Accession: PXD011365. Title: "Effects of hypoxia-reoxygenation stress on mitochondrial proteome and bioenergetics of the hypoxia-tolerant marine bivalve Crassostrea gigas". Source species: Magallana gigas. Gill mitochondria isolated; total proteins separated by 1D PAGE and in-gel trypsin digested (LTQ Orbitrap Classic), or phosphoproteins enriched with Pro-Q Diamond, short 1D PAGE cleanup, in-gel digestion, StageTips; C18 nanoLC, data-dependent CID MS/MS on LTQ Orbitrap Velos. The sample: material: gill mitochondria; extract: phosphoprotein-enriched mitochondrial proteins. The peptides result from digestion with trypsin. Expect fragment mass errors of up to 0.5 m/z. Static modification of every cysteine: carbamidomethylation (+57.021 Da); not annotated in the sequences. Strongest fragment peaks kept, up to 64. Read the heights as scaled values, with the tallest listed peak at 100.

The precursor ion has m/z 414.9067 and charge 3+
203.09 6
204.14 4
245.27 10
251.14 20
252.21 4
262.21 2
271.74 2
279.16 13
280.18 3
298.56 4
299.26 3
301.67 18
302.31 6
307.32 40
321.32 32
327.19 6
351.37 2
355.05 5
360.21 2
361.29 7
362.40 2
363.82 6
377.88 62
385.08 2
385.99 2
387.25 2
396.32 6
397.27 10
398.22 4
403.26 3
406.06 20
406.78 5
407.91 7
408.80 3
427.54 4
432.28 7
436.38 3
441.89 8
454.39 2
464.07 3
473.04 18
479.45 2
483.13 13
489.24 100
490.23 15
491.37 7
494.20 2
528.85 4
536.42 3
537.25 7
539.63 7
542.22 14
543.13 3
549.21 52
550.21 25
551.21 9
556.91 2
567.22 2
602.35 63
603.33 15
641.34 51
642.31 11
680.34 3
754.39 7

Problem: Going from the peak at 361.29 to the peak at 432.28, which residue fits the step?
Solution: Observed difference: 70.99. Matching residue: alanine (A). Residue mass: 71.04.

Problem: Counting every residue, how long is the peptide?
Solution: 12 residues long.

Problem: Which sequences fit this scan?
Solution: KGIQDVLGAVDK, probability 99%

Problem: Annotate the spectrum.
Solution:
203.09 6 ?
204.14 4 ?
245.27 10 y5++
251.14 20 ?
252.21 4 ?
262.21 2 y2+
271.74 2 ?
279.16 13 ?
280.18 3 ?
298.56 4 ?
299.26 3 b3+
301.67 18 y6++
302.31 6 ?
307.32 40 ?
321.32 32 b6++
327.19 6 ?
351.37 2 ?
355.05 5 ?
360.21 2 ?
361.29 7 y3+
362.40 2 y3+ isotope
363.82 6 ?
377.88 62 b7++
385.08 2 ?
385.99 2 ?
387.25 2 ?
396.32 6 ?
397.27 10 b8-H2O++
398.22 4 ?
403.26 3 ?
406.06 20 b8++
406.78 5 ?
407.91 7 ?
408.80 3 ?
427.54 4 ?
432.28 7 y4+
436.38 3 ?
441.89 8 ?
454.39 2 ?
464.07 3 ?
473.04 18 y9++
479.45 2 ?
483.13 13 ?
489.24 100 y5+
490.23 15 y5+ isotope
491.37 7 ?
494.20 2 ?
528.85 4 ?
536.42 3 ?
537.25 7 ?
539.63 7 ?
542.22 14 b5+
543.13 3 b5+ isotope
549.21 52 b11++
550.21 25 ?
551.21 9 ?
556.91 2 ?
567.22 2 ?
602.35 63 y6+
603.33 15 y6+ isotope
641.34 51 b6+
642.31 11 b6+ isotope
680.34 3 ?
754.39 7 b7+

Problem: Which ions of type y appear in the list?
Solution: y2, y3, y4, y5, y6 and y9.